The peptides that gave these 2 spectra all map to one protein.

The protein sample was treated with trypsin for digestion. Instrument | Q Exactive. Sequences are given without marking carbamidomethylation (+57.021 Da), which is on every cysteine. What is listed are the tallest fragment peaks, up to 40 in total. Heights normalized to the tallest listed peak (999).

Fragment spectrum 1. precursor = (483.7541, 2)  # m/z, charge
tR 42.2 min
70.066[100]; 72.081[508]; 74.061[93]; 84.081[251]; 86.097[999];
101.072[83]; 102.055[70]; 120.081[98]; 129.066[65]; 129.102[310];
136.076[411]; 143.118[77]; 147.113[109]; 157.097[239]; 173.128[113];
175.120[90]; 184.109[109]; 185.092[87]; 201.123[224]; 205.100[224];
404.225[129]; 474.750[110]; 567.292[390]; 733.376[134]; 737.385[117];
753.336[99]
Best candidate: QTGIYAASR (very strong, 98%)
Peaks accounted for:
m/z 74.061: T immonium
m/z 86.097: L/I immonium
m/z 101.072: a1
m/z 136.076: Y immonium
m/z 175.120: y1
m/z 404.225: y4
m/z 474.750: prec-H2O(2+)
m/z 567.292: y5
m/z 737.385: y7

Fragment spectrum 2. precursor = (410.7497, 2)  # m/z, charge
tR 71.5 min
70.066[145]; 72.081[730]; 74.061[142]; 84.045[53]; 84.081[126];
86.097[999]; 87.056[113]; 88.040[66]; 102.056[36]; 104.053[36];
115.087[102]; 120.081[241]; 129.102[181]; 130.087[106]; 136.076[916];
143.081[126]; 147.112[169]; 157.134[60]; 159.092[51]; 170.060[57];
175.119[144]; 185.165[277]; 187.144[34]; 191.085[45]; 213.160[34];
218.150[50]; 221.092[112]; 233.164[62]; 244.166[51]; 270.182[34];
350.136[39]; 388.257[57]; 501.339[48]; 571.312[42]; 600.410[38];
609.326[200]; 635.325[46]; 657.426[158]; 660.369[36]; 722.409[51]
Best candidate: YGVIAVAK (very strong, 99%)
Peaks accounted for:
m/z 72.081: V immonium
m/z 84.081: K-NH3 immonium
m/z 86.097: L/I immonium
m/z 129.102: y1-H2O
m/z 130.087: y1-NH3
m/z 136.076: Y immonium
m/z 147.112: y1
m/z 185.165: VI-CO internal
m/z 213.160: VI internal
m/z 218.150: y2
m/z 221.092: b2
m/z 270.182: GVI internal
m/z 388.257: y4
m/z 501.339: y5
m/z 600.410: y6
m/z 657.426: y7

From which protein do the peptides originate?
Uncharacterized protein (THAPSDRAFT_24220, B8C9P5, Thalassiosira pseudonana).

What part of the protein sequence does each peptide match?
QTGIYAASR (177-185), YGVIAVAK (236-243).

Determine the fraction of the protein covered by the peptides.
17 of its 558 residues (3%).